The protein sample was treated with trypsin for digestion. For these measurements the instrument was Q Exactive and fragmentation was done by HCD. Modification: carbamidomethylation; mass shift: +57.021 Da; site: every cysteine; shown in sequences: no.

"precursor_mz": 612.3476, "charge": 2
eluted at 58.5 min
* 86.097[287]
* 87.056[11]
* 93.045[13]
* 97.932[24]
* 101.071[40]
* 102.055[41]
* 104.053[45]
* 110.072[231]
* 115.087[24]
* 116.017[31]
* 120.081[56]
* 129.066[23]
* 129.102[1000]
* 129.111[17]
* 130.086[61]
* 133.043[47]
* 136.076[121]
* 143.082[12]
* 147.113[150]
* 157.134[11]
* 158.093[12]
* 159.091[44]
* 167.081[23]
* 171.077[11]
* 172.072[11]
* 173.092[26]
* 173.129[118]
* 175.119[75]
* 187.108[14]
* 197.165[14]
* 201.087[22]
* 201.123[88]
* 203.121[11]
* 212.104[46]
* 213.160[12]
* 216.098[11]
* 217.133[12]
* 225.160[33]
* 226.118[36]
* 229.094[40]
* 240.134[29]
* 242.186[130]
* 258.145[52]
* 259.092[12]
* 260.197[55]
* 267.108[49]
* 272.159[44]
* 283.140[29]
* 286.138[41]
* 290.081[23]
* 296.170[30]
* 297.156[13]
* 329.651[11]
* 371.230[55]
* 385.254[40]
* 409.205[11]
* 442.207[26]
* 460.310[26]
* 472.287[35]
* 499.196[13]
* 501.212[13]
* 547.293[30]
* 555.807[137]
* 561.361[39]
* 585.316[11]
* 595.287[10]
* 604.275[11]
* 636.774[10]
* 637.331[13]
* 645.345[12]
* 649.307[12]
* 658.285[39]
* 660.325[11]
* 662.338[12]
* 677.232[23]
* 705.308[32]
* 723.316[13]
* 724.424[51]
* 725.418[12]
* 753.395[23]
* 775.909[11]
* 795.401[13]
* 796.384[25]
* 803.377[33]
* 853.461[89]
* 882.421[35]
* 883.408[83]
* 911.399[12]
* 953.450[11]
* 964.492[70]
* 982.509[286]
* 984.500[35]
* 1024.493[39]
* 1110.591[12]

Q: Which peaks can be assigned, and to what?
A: y1 147.113, y2 260.197, y4 460.310, y5 561.361, y6 724.424, y7 853.461, y8 982.509, y9 1110.591, y9++ 555.807, b2 242.186, b3 371.230, b8 964.492, y1-H2O 129.102, y1-NH3 130.086, y9-NH3++ 547.293, b2-NH3 225.160, imm. L/I 86.097, imm. E 102.055, imm. Y 136.076

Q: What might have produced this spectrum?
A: LKEEYTSLIK
Confidence in the match: 99%
Alternatives: nothing close

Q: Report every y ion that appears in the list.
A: y1, y2, y4, y5, y6, y7, y8 and y9.

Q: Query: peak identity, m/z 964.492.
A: Assignment for m/z 964.492: b8, i.e. the first 8 residues (LKEEYTSL), charge 1+.

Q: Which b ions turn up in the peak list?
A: b2, b3 and b8.

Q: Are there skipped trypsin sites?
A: It contains 1, located after K2.